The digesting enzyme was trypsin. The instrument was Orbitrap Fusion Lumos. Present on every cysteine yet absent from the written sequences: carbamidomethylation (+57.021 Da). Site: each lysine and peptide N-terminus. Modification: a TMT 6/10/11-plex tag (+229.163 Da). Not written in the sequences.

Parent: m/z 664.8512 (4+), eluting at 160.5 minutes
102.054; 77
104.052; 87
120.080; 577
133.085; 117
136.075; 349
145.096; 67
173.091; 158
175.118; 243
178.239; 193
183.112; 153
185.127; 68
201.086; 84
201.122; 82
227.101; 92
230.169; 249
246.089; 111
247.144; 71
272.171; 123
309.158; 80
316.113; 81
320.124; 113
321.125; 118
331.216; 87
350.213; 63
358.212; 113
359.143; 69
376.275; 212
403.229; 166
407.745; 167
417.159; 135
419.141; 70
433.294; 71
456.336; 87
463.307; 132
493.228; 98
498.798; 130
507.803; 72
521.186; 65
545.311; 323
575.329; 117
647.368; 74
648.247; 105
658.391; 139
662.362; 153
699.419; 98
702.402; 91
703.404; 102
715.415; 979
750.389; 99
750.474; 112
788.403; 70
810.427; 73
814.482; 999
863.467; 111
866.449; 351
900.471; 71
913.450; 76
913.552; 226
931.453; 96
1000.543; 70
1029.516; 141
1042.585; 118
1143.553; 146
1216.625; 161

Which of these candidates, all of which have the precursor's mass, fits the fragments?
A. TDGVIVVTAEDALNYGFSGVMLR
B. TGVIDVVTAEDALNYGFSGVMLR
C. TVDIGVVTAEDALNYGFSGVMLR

It's C: TVDIGVVTAEDALNYGFSGVMLR. The counts of b and y ions that match are 10 for A, 10 for B and 12 for C.

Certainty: 99%
Explained peaks: b6 814.482 | b5 715.415 | imm. F 120.080 | y8 866.449 | imm. Y 136.075 | b3 545.311 | tag ion 230.169 | y1 175.118 | b7 913.552 | internal TA 173.091 | y6 662.362 | internal VT-H2O 183.112 | y10 1143.553 | y9 1029.516 | b4 658.391 | internal TAED 417.159 | y5 575.329 | imm. M 104.052 | b1 331.216 | internal AE 201.086 | internal VT 201.122 | internal AED 316.113 | imm. E 102.054 | internal AL 185.127 | internal TA-CO 145.096